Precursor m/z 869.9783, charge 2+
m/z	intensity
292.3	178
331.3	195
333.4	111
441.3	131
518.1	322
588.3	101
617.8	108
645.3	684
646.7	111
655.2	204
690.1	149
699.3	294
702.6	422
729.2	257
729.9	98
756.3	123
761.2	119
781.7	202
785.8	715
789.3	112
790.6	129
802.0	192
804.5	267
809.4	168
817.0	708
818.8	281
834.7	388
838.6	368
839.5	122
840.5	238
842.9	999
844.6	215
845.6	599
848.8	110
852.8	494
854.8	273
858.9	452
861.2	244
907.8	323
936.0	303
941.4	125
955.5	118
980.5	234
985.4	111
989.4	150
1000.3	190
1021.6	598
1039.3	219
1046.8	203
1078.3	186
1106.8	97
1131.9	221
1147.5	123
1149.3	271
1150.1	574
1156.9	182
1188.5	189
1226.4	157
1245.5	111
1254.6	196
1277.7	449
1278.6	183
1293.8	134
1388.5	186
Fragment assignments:
y3 +SAR	333.4
y6 +KAI	645.3
y8 +FD	907.8
y11 +KEI	1277.7
b11	1293.8
b3-H2O	331.3
precursor-H2O^2+	861.2
y11 isotope	1278.6
Potential peptides:
1. NFSIKEIFDKAISAR 90%
PTMs: none
Theoretical neutral mass: 1737.9414 Da
Share of listed intensity explained: 14%
Backbone bonds with an ion: 5 of 14
Protein match: Bifunctional epoxide hydrolase 2 (EPHX2, P34913)
Protein's organism: Homo sapiens
Order taken from the database: N1-I4, K5-I7, F8-D9, K10-A11, S13-R15

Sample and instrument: The sample material stems from Homo sapiens. Sample conditions: material: cultured cells; health: colorectal cancer; mixed cell lines: SW480 (non-metastatic) and SW620 (metastatic). The digesting enzyme was trypsin. Instrument = LTQ Orbitrap Velos. Expect fragment mass errors of up to 0.5 m/z.